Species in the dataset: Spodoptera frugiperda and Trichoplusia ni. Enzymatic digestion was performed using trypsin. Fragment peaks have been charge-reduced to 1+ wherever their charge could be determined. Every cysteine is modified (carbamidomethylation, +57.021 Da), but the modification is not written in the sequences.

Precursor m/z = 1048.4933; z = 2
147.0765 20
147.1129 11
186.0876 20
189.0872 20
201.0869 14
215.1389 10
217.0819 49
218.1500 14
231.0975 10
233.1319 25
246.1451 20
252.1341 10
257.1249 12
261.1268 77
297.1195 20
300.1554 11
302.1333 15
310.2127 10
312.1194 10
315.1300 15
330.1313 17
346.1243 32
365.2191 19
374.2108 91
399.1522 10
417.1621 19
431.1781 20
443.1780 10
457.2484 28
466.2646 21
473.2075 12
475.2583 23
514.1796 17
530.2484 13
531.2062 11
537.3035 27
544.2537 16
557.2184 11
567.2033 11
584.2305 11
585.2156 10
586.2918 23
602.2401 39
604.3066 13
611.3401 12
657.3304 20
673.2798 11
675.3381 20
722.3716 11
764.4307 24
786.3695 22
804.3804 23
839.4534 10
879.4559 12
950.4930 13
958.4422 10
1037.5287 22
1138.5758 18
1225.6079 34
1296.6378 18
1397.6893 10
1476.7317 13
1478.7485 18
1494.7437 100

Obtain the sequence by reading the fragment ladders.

Charge 2+ and m/z 1048.4933 put the neutral mass of the precursor at 2094.972 Da.

The y series goes from the C-terminus, and its starting value is water plus a proton (19.018):
y1 147.1129: +128.0951 = K
y2 218.1500: +71.0371 = A
y3 365.2191: +147.0691 = F
y4 466.2646: +101.0455 = T
y5 537.3035: +71.0389 = A
y7 764.4307: +227.1272 = a gap that fits A + R, or L/I + N, or Q + V (order open)
y8 879.4559: +115.0252 = D
y9 950.4930: +71.0371 = A
y10 1037.5287: +87.0357 = S
y11 1138.5758: +101.0471 = T
y12 1225.6079: +87.0321 = S
y13 1296.6378: +71.0299 = A
y14 1397.6893: +101.0515 = T
y15 1494.7437: +97.0544 = P
Last y -> MH+ (whole peptide): 601.24 = a gap that this step does not resolve

Stepping through the b ions from the N-terminus, beginning from a proton (1.007):
b2 217.0819: +216.0746 = a gap that fits D + T, or E + S (order open)
b3 346.1243: +129.0424 = E
b4 417.1621: +71.0378 = A
b5 531.2062: +114.0441 = N
b6 602.2401: +71.0339 = A

Putting the steps together: {216.0746}EANAPTASTSAD{227.1272}ATFAK. This is not a full sequence.

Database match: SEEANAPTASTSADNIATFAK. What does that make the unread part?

SE accounts for the 216.0746 gap (calc. 216.075).
NI accounts for the 227.1272 gap (calc. 227.127).
Peptide mass: 2094.971 Da (calculated).

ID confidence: very strong, 99%
Ion assignments: {"147.1129": "y(1)", "218.1500": "y(2)", "365.2191": "y(3)", "466.2646": "y(4)", "537.3035": "y(5)", "764.4307": "y(7)", "879.4559": "y(8)", "950.4930": "y(9)", "1037.5287": "y(10)", "1138.5758": "y(11)", "1225.6079": "y(12)", "1296.6378": "y(13)", "1397.6893": "y(14)", "1494.7437": "y(15)", "217.0819": "b(2)", "346.1243": "b(3)", "417.1621": "b(4)", "531.2062": "b(5)", "602.2401": "b(6)", "604.3066": "y(12)-18^2", "1476.7317": "y(15)-18", "399.1522": "b(4)-18", "514.1796": "b(5)-17", "584.2305": "b(6)-18", "585.2156": "b(6)-17", "189.0872": "a(2)", "186.0876": "internal AN", "201.0869": "internal EA", "257.1249": "internal ANA", "297.1195": "internal EAN-18", "312.1194": "internal EEA-18", "315.1300": "internal EAN", "330.1313": "internal EEA"}